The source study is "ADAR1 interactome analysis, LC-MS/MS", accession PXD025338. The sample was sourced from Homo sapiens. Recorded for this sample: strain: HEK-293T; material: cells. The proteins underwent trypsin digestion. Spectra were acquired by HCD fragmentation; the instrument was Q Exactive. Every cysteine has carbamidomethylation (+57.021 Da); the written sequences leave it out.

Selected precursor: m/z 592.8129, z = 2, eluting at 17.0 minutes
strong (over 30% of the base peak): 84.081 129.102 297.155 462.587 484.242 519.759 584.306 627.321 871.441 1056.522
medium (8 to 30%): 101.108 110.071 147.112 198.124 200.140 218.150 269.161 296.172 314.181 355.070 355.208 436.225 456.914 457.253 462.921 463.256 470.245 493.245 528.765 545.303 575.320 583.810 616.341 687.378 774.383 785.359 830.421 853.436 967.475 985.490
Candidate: KANPFGGASHAK (confidence 0.99)
Chemical formula: C52H81N17O15
Monoisotopic mass: 1183.6098 Da
Error: +1.2 ppm
Bonds covered: 8 of 11
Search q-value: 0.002
Species: Homo sapiens
Peptide ends: one end was not made by the enzyme
Order not fixed by the main ion series: G6-S9
Peak labels: imm K-NH3 = 84.081, a1 = 101.108, imm H = 110.071, y1-H2O = 129.102, y1 = 147.112, b2 = 200.140, y2 = 218.150, b3-H2O = 296.172, b3-NH3 = 297.155, b3 = 314.181, y3 = 355.208, y9++ = 436.225, b10++ = 484.242, y10++ = 493.245, b11++ = 519.759, y11++ = 528.765, precursor-H2O++ = 583.810, y7 = 627.321, y8 = 774.383, b9 = 830.421, y9-H2O = 853.436, y9 = 871.441, b10 = 967.475, y10 = 985.490, y11 = 1056.522